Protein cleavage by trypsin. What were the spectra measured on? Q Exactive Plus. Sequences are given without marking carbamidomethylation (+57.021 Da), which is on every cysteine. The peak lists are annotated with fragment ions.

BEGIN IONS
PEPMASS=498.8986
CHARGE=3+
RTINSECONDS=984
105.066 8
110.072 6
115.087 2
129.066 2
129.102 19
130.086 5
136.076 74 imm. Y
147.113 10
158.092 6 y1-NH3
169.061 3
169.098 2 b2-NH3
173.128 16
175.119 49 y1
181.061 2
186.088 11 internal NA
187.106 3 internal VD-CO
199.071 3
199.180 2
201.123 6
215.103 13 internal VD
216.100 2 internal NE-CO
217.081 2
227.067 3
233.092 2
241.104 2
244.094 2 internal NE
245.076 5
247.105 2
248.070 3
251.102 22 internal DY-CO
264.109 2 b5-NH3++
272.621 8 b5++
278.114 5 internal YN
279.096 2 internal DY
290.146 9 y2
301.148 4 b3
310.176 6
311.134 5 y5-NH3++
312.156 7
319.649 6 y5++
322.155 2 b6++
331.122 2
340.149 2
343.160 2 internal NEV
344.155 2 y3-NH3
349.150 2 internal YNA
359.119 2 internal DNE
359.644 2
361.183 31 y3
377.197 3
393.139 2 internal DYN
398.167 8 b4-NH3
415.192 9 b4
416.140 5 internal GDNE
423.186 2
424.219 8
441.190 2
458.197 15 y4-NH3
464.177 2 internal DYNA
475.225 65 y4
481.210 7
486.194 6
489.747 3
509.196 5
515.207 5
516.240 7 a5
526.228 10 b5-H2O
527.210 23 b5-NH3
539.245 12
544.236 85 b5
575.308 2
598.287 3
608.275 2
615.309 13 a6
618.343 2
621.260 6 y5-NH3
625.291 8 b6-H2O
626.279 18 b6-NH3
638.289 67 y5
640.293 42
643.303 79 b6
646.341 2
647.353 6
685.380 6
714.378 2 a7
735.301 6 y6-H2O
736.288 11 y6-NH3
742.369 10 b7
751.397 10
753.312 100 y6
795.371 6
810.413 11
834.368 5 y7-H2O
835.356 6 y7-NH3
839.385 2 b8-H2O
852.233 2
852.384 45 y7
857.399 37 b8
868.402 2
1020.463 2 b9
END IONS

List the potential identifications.
  KGDNEVVDYNADR [99%]

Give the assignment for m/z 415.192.
The ion b4 accounts for m/z 415.192: the first 4 residues (KGDN), charge 1+.

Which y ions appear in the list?
y1, y2, y3, y4, y5, y6 and y7.

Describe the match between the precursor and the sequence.
The error is -0.5 ppm relative to the theoretical m/z of 498.8988.

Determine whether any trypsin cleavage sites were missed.
Yes, 1; the enzyme did not cut after K1.